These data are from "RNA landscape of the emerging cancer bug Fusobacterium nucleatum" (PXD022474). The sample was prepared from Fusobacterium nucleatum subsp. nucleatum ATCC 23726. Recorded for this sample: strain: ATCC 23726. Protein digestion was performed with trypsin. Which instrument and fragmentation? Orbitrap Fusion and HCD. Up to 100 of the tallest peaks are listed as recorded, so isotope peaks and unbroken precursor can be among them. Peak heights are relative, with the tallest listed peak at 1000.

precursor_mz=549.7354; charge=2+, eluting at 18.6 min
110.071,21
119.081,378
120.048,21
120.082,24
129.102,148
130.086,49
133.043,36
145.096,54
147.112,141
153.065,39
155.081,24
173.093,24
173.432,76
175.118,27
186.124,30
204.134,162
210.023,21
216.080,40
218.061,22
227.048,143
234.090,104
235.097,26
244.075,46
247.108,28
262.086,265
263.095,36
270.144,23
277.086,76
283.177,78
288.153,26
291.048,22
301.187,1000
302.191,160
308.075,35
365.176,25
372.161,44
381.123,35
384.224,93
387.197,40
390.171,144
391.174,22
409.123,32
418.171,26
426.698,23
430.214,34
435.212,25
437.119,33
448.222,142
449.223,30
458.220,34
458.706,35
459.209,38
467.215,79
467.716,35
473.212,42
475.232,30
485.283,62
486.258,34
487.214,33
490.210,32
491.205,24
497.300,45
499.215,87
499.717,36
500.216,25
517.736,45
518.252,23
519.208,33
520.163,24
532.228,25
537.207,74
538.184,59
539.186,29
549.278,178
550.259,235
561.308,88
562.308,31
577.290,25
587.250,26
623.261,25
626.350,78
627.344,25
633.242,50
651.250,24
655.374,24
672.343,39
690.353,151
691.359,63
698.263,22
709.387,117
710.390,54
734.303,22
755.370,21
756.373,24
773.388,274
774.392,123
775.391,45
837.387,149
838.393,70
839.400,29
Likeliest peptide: TC[Carbamidomethyl]M[Oxidation]ELM[Oxidation]PGK, probability 99%
Share of listed intensity explained: 65% | Bond coverage: 8 of 8 | Source protein: Acetate kinase (ackA, Q8RED7) | Taxon: Fusobacterium nucleatum
Interpreted peaks: y1-H2O (129.102); y1-NH3 (130.086); imm. C(cam) (133.043); y1 (147.112); int. PG (155.081); y2-H2O (186.124); y2 (204.134); a2 (234.090); b2-H2O (244.075); b2 (262.086); int. M[Oxidation]E (277.086); y3-H2O (283.177); y3 (301.187); y3+i (302.191); int. C[Carbamidomethyl]M[Oxidation] (308.075); int. M[Oxidation]EL-H2O (372.161); a3 (381.123); y4-CH4SO (384.224); int. M[Oxidation]EL (390.171); int. M[Oxidation]EL+i (391.174); b3 (409.123); y4-H2O (430.214); int. C[Carbamidomethyl]M[Oxidation]E (437.119); y4 (448.222); y4+i (449.223); y8-CH4SO(2+) (467.215); y8-CH4SO(2+)+i (467.716); y8-H2O(2+) (490.210); y8(2+) (499.215); y8(2+)+i (499.717); y8(2+)+2i (500.216); precursor-CH4SO(2+) (517.736); int. M[Oxidation]ELM[Oxidation] (537.207); y5 (561.308); y5+i (562.308); b5-CH4SO (587.250); y6-CH4SO (626.350); b5-H2O (633.242); b5 (651.250); y6-H2O (672.343); y6 (690.353); y6+i (691.359); y7-CH4SO (773.388); y7-CH4SO+i (774.392); y7-CH4SO+2i (775.391); y7 (837.387); y7+i (838.393); y7+2i (839.400)